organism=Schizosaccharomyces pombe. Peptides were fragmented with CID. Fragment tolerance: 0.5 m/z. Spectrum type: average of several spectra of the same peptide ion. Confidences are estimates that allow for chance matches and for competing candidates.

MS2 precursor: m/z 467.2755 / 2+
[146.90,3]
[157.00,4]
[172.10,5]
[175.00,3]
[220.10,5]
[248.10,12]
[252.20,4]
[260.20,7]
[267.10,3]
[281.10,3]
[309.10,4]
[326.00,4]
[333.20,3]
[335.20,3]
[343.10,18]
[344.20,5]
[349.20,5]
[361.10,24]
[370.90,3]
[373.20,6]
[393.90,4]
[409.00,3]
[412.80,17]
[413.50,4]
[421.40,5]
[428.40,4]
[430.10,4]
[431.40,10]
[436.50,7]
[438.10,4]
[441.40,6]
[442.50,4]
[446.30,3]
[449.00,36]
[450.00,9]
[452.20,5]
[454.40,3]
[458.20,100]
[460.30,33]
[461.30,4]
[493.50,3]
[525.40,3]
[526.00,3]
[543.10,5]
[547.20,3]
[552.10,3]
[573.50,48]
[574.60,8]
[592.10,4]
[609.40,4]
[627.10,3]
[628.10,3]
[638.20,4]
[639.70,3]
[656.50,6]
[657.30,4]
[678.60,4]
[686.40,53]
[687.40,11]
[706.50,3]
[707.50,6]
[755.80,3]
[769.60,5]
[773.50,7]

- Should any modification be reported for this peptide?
  Yes, carbamidomethylation on C1.

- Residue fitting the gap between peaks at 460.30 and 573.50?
  The spacing of 113.20 matches leucine or isoleucine (L/I), whose residue mass is 113.08.

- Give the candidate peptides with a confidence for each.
  C(+57.02)SLLSLLK
Confidence in the match: firm, 99%

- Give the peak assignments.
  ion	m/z
a2	220.10
b2	248.10
y2	260.20
a3	333.20
b3-H2O	343.10
b3	361.10
y3	373.20
precursor-H2O²⁺	458.20
y4	460.30
y4 M+1	461.30
y5	573.50
y5 M+1	574.60
y6	686.40
y6 M+1	687.40
y7	773.50

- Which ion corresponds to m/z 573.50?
  m/z 573.50 is labelled y5, which refers to the last 5 residues (LSLLK), charge 1+.

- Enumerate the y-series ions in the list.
  y2, y3, y4, y5, y6 and y7.